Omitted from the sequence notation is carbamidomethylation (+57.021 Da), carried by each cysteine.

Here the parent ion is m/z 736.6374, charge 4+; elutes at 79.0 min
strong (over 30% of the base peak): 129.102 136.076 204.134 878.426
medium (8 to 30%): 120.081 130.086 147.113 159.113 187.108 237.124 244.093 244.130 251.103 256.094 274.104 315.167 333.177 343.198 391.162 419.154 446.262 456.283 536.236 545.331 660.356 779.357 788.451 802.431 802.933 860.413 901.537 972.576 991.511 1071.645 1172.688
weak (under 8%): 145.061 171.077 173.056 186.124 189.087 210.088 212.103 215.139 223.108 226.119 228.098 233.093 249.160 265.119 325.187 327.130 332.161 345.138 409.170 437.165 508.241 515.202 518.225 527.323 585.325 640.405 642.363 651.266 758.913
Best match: N(deam)GTYVDKVIYSVSTDQTVALKDVIEGK
Match probability: 98%
Monoisotopic mass: 2942.5124 Da; Precursor mass error: +2.7 ppm; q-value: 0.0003; Species: Treponema denticola; Order not shown by the fragments: N1-G2, Y10-V12, T14-Q16
Assigned peaks:
136.076  Imm-Y
129.102  y1-H2O+
204.134  y2+
878.426  b8+
972.576  y9+
315.167  y3-H2O+
333.177  y3+
187.108  y2-NH3+
788.451  y7+
860.413  b8-H2O+
991.511  b9+
802.933  y15++ 13C
660.356  y6+
256.094  b3-H2O+
1071.645  y10+
446.262  y4+
274.104  b3+
802.431  y15++
901.537  y8+
419.154  b4-H2O+
147.113  y1+
343.198  internal-VDK
244.130  internal-DK
536.236  b5+
1172.688  y11+
456.283  internal-DKVI
130.086  y1-NH3+
779.357  b7+
545.331  y5+
237.124  internal-TY-CO
244.093  internal-DQ
251.103  internal-YS
186.124  y2-H2O+
518.225  b5-H2O+
437.165  b4+
189.087  internal-ST
223.108  internal-YS-CO
233.093  internal-YS-H2O
409.170  a4+
508.241  a5+
327.130  internal-TDQ-H2O
173.056  b2+
345.138  internal-TDQ
642.363  y12-NH3++
527.323  y5-H2O+
651.266  b6+
171.077  internal-ST-H2O
758.913  y14++
265.119  internal-TY
145.061  a2+

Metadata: Species sampled: Treponema denticola ATCC 35405. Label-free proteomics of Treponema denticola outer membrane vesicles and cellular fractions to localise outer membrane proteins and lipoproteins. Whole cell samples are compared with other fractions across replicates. Conditions of this sample: strain: ATCC 35405. The enzyme used for digestion was trypsin. Spectra were acquired by HCD fragmentation; the instrument was Q Exactive.